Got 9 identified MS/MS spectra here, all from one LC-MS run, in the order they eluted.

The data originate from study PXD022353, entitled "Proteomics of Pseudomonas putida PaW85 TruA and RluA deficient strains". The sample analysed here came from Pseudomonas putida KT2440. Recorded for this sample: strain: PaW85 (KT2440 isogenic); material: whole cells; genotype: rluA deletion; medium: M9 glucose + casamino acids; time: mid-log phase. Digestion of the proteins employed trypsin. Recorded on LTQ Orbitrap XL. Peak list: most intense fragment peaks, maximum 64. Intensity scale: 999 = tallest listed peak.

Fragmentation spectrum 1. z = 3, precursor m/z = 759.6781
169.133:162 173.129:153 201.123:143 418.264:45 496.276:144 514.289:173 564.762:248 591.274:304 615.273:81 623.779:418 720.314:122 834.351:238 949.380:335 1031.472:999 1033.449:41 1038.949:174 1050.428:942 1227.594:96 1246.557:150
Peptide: VTSQGRGESEPVTDNETEEGR (fairly confident)
Peak identities:
169.133 162 ?
173.129 153 a2
201.123 143 b2
418.264 45 ?
496.276 144 ?
514.289 173 ?
564.762 248 b11++
591.274 304 y5
615.273 81 y11-NH3++
623.779 418 y11++
720.314 122 y6
834.351 238 y7
949.380 335 y8
1031.472 999 b10
1033.449 41 ?
1038.949 174 y19++
1050.428 942 y9
1227.594 96 b12
1246.557 150 y11

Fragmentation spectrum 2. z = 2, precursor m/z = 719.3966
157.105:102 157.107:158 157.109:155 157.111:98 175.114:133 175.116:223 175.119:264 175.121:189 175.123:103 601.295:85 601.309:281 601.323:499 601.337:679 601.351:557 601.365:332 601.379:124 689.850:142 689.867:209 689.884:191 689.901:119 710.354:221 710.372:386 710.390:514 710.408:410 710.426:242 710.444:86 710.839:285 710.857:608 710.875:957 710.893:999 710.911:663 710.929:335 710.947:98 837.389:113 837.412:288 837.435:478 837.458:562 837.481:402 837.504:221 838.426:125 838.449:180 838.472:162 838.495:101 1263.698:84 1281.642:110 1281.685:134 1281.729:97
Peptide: RPLQLNDQGQLR (fairly confident)
Peak identities:
157.105 102 ?
157.107 158 ?
157.109 155 y1-H2O
157.111 98 ?
175.114 133 ?
175.116 223 ?
175.119 264 y1
175.121 189 ?
175.123 103 ?
601.295 85 ?
601.309 281 ?
601.323 499 ?
601.337 679 y5
601.351 557 ?
601.365 332 ?
601.379 124 ?
689.850 142 ?
689.867 209 ?
689.884 191 ?
689.901 119 ?
710.354 221 ?
710.372 386 ?
710.390 514 p-H2O++
710.408 410 ?
710.426 242 ?
710.444 86 ?
710.839 285 ?
710.857 608 ?
710.875 957 ?
710.893 999 p-NH3++
710.911 663 ?
710.929 335 ?
710.947 98 ?
837.389 113 ?
837.412 288 ?
837.435 478 ?
837.458 562 b7
837.481 402 ?
837.504 221 ?
838.426 125 ?
838.449 180 ?
838.472 162 ?
838.495 101 ?
1263.698 84 b11
1281.642 110 ?
1281.685 134 y11
1281.729 97 ?

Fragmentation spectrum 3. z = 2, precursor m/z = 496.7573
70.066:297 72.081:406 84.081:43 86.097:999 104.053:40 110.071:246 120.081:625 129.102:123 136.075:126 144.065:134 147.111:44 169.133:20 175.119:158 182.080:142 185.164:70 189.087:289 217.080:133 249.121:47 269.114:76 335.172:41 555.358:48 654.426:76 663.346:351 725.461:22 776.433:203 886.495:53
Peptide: DTLSQLGMK (confident)
Peak identities:
70.066 297 ?
72.081 406 ?
84.081 43 imm. K-NH3
86.097 999 imm. L/I
104.053 40 imm. M
110.071 246 ?
120.081 625 ?
129.102 123 y1-H2O
136.075 126 ?
144.065 134 ?
147.111 44 y1
169.133 20 ?
175.119 158 ?
182.080 142 ?
185.164 70 ?
189.087 289 a2
217.080 133 b2
249.121 47 ?
269.114 76 ?
335.172 41 y3
555.358 48 ?
654.426 76 ?
663.346 351 y6
725.461 22 ?
776.433 203 y7
886.495 53 ?

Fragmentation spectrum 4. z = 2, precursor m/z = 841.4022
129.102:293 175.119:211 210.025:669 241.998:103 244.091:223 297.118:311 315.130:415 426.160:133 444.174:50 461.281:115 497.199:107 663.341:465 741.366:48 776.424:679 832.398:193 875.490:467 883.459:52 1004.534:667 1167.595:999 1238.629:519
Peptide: EANEAYEVLSDASKR (confident)
Peak identities:
129.102 293 ?
175.119 211 y1
210.025 669 ?
241.998 103 ?
244.091 223 internal NE
297.118 311 b3-H2O
315.130 415 b3
426.160 133 b4-H2O
444.174 50 b4
461.281 115 y4
497.199 107 b5-H2O
663.341 465 y6
741.366 48 y13++
776.424 679 y7
832.398 193 p-H2O++
875.490 467 y8
883.459 52 ?
1004.534 667 y9
1167.595 999 y10
1238.629 519 y11

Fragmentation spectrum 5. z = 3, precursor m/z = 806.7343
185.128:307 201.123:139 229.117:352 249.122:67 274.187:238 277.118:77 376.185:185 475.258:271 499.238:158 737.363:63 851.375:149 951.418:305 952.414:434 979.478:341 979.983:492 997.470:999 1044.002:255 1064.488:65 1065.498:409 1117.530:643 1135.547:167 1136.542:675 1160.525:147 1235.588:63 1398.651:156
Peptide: AIFEGAGFKVHTYPYFDQATR (fairly confident)
Peak identities:
185.128 307 b2
201.123 139 ?
229.117 352 ?
249.122 67 internal FE-CO
274.187 238 ?
277.118 77 internal FE
376.185 185 ?
475.258 271 y4
499.238 158 y8++
737.363 63 y6
851.375 149 ?
951.418 305 ?
952.414 434 ?
979.478 341 y17++
979.983 492 y17++ isotope
997.470 999 y8
1044.002 255 y18++
1064.488 65 ?
1065.498 409 ?
1117.530 643 y19++
1135.547 167 ?
1136.542 675 ?
1160.525 147 y9
1235.588 63 ?
1398.651 156 y11

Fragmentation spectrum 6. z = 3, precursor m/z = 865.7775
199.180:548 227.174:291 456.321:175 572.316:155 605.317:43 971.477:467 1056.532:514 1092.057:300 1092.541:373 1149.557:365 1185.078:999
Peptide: LLADAGISESQRYEELSKPFWR (fairly confident)
Peak identities:
199.180 548 a2
227.174 291 b2
456.321 175 ?
572.316 155 ?
605.317 43 y4
971.477 467 y15++
1056.532 514 y17++
1092.057 300 y18++
1092.541 373 ?
1149.557 365 y19++
1185.078 999 y20++

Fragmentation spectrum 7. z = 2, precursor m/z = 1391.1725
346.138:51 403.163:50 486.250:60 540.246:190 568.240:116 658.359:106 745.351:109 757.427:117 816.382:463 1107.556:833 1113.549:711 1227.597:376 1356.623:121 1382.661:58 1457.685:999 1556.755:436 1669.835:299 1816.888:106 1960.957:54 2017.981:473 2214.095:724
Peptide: EYAGFPVGGSFLVTENPTVAMQHMAK (confident)
Peak identities:
346.138 51 b3-H2O
403.163 50 b4-H2O
486.250 60 y4
540.246 190 a5
568.240 116 b5
658.359 106 ?
745.351 109 y6
757.427 117 ?
816.382 463 y7
1107.556 833 y21++
1113.549 711 y10
1227.597 376 y11
1356.623 121 y12
1382.661 58 p-NH3++
1457.685 999 y13
1556.755 436 y14
1669.835 299 y15
1816.888 106 y16
1960.957 54 y18
2017.981 473 y19
2214.095 724 y21

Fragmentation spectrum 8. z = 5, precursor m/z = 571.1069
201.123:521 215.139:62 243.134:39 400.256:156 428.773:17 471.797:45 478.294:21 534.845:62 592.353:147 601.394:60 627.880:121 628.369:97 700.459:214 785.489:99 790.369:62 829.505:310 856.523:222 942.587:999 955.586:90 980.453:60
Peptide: GAMVLNIHGDEAEIFADIVASGIKPVGK (fairly confident)
Peak identities:
201.123 521 ?
215.139 62 ?
243.134 39 ?
400.256 156 y4
428.773 17 y9++
471.797 45 ?
478.294 21 y10++
534.845 62 y11++
592.353 147 y12++
601.394 60 ?
627.880 121 y13++
628.369 97 ?
700.459 214 ?
785.489 99 y8
790.369 62 b15-H2O++
829.505 310 ?
856.523 222 y9
942.587 999 ?
955.586 90 y10
980.453 60 ?

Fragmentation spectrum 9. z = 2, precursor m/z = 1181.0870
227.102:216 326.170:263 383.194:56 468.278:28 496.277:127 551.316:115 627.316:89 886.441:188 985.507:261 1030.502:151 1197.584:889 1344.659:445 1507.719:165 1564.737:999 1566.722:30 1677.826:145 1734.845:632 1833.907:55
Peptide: LGMPEVGIGYFPDVGGSYFLSR (fairly confident)
Peak identities:
227.102 216 internal PE
326.170 263 internal PEV
383.194 56 internal PEVG
468.278 28 ?
496.277 127 internal PEVGI
551.316 115 ?
627.316 89 b6
886.441 188 y8
985.507 261 y9
1030.502 151 y19++
1197.584 889 y11
1344.659 445 y12
1507.719 165 y13
1564.737 999 y14
1566.722 30 ?
1677.826 145 y15
1734.845 632 y16
1833.907 55 y17